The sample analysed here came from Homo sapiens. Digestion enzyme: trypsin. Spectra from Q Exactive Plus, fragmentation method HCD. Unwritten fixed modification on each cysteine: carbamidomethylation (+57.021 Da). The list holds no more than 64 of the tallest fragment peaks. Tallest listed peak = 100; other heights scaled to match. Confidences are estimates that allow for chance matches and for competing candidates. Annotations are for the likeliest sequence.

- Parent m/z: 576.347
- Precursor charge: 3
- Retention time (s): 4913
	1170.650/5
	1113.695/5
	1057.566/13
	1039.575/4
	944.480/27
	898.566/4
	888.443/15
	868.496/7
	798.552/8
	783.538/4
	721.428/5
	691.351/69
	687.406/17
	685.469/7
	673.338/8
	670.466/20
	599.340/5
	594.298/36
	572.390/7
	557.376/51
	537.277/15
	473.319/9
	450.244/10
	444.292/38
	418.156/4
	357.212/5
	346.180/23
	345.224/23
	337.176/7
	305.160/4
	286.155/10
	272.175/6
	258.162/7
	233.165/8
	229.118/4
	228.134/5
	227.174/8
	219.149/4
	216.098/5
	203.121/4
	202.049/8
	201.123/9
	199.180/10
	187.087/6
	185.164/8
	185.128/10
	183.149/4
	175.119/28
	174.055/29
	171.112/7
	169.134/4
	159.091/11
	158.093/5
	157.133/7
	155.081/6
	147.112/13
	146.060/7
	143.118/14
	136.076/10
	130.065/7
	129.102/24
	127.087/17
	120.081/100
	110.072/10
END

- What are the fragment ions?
  175.119 [y1]; 345.224 [y3]; 444.292 [y4]; 557.376 [y5]; 670.466 [y6]; 783.538 [y7]; 898.566 [y8]; 944.480 [b8]; 1057.566 [b9]; 1170.650 [b10]; 158.093 [y1-NH3]; 418.156 [int NTSD]; 159.091 [immonium W]

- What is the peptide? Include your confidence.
  KVWINTSDIILVGLR, probability 99%

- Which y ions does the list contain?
  y1, y3, y4, y5, y6, y7 and y8.

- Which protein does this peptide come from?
  Eukaryotic translation initiation factor 1A, Y-chromosomal (EIF1AY, O14602), residues 68 to 82; it is shared, with other genes numbering 1.

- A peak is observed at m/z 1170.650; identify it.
  m/z 1170.650 is assigned as b10, that is, the first 10 residues (KVWINTSDII), charge 1+.

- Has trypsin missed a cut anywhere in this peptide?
  Yes, 1: after K1.